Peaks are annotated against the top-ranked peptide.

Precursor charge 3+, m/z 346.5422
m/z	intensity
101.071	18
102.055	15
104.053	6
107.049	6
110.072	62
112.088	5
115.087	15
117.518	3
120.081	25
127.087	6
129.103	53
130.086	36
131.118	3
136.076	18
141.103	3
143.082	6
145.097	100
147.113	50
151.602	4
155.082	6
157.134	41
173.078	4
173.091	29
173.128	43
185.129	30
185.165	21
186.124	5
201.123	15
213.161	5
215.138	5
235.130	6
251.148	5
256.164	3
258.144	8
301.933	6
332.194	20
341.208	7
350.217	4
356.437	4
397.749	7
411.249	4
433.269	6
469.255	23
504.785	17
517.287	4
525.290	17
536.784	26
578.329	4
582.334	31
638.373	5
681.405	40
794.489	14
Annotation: immonium Q (101.071), immonium H (110.072), AA-CO internal (115.087), y1-H2O (129.103), y1-NH3 (130.086), AA internal (143.082), a2 (145.097), y1 (147.113), b2-H2O (155.082), AL-CO internal (157.134), b2 (173.091), AL internal (185.129), LV-CO internal (185.165), LV internal (213.161), y4²⁺ (235.130), AAL internal (256.164), y2-NH3 (258.144), y3 (332.194), y6²⁺ (341.208), VLH internal (350.217), y7²⁺ (397.749), y8²⁺ (433.269), y4 (469.255), y5 (582.334), y6 (681.405), y7 (794.489)
Proposed peptides:
1) TAALVLHGQK [confident]
Molecular formula: C46H80N14O13 | Calculated mass: 1036.6029 Da | Precursor mass error: +1.8 ppm | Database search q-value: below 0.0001

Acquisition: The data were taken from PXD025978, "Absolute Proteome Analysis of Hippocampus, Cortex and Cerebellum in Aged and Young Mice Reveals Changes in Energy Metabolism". Sample species: Mus musculus. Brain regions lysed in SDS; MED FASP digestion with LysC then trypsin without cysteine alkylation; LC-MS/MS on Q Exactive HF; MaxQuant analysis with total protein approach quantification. Conditions of this sample: strain: C57BL/10J; extract: SDS lysate, MED FASP LysC and trypsin digest. The protease here was trypsin. Spectra from Q Exactive HF, fragmentation method HCD.